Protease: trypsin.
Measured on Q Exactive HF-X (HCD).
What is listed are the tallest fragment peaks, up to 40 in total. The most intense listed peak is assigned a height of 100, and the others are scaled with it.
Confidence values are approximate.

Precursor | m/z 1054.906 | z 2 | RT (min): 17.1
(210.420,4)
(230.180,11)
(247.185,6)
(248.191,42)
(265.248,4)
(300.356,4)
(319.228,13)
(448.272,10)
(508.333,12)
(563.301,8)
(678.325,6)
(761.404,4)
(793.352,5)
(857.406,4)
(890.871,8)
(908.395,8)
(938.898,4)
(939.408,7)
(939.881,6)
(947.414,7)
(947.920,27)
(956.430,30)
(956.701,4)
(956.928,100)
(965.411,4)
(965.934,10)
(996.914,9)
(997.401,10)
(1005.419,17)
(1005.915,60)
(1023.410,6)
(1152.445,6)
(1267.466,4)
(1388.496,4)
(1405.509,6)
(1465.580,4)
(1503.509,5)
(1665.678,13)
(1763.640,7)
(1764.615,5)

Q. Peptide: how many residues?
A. It has 17 residues.

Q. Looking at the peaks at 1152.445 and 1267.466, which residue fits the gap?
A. The match is aspartate (D): gap 115.021, residue mass 115.027.

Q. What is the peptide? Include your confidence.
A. K(+4)K(+4)QDS(ph)S(ph)DEDDDDDEAPK(+4) [near certain]

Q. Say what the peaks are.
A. 230.180 is y2-H2O, 248.191 is y2, 265.248 is b2, 319.228 is y3, 448.272 is y4, 508.333 is b4, 563.301 is y5, 678.325 is y6, 793.352 is y7, 1005.915 is precursor-H3PO4^2, 1023.410 is y9, 1152.445 is y10, 1267.466 is y11, 1503.509 is y13-H3PO4, 1763.640 is b15-H3PO4

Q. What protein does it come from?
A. Chromodomain-helicase-DNA-binding protein 2 (CHD2, O14647), residues 203 to 219.